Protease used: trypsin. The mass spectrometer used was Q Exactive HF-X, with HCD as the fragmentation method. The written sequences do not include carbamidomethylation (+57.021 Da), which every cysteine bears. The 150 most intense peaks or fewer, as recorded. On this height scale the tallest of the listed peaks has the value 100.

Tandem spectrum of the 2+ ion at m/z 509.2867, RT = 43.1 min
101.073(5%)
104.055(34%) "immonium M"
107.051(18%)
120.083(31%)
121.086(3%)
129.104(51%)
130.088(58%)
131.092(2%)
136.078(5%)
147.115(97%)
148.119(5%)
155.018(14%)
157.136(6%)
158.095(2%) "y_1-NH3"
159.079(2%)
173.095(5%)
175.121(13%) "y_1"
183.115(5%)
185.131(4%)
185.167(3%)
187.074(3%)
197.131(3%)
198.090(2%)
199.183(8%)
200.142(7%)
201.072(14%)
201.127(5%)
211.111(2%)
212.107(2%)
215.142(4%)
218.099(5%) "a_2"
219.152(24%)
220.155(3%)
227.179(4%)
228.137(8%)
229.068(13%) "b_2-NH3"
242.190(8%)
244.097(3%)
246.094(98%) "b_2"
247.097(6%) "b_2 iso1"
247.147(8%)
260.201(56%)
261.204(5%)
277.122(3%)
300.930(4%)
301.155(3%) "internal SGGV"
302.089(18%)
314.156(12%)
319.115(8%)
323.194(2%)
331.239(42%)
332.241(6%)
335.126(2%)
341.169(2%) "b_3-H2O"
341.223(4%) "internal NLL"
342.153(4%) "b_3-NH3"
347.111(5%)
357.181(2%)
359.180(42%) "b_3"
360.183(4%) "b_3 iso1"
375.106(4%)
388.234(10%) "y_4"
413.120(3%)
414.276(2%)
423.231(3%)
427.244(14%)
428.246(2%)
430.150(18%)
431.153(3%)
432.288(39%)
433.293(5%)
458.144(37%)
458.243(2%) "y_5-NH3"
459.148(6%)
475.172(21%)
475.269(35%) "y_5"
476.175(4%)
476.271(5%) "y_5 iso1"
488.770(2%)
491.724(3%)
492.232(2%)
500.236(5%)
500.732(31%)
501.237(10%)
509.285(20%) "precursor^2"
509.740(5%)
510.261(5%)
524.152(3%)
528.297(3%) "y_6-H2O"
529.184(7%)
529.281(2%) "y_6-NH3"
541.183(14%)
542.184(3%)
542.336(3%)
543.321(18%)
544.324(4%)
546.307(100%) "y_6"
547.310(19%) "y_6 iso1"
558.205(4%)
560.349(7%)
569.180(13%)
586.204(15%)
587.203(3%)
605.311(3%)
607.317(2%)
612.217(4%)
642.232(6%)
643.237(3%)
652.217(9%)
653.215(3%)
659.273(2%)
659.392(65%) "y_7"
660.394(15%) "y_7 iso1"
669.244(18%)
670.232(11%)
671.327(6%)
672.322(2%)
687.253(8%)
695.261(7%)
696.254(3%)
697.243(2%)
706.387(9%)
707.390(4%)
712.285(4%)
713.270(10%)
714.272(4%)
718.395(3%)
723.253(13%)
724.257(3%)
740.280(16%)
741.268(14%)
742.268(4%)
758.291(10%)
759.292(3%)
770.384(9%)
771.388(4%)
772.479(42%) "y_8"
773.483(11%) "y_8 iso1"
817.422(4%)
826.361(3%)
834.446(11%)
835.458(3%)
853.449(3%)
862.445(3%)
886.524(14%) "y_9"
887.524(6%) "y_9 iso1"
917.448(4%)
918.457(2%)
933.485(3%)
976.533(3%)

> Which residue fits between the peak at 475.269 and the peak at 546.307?
Taking the difference yields 71.038, in agreement with alanine (A), residue mass 71.037.

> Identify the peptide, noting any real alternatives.
#1 MNLLASGGVR (confident, 99%)

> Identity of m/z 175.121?
For m/z 175.121, the assignment is y_1: the last residue (R), charge 1+.

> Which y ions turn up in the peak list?
y1, y4, y5, y6, y7, y8 and y9.

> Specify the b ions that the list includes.
b2 and b3.